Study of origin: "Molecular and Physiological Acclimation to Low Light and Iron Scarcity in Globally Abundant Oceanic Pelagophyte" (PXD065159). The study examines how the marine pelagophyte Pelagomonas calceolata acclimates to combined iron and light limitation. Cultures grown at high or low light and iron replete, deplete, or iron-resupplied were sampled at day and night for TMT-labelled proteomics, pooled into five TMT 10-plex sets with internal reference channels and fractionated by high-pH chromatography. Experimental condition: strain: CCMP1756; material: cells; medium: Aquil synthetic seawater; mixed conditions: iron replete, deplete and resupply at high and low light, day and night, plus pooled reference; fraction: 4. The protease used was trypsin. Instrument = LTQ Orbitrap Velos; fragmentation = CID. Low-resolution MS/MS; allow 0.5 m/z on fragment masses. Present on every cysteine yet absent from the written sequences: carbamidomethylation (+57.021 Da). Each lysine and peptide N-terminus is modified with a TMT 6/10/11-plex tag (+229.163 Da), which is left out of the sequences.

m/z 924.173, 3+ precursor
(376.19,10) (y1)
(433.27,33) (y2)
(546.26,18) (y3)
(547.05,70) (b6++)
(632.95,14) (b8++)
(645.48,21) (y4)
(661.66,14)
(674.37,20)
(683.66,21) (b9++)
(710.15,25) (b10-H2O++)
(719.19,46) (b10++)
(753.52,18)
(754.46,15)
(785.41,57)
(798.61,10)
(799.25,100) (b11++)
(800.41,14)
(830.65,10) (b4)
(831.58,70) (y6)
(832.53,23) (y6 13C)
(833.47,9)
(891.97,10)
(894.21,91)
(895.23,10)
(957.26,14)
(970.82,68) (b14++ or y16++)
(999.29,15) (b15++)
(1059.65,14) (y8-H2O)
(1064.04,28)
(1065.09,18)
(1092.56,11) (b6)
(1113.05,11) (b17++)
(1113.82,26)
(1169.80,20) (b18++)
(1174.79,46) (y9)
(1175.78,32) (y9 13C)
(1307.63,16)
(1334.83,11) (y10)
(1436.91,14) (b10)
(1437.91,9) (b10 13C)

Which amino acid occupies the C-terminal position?
Lysine, i.e. K.

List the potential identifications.
1. GKGEFDATTACPFVGEVLGK | 0.99

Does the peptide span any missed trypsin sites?
1 found, after K2.

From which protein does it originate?
Uroporphyrinogen decarboxylase (PCAL00307_LOCUS4032, A0A7S4E3W5), residues 159 to 178 (other genes whose proteins hold it: 2).

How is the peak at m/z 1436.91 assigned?
m/z 1436.91 is b10: the first 10 residues (GKGEFDATTA), charge 1+.

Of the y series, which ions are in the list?
y1, y2, y3, y4, y6, y9 and y10.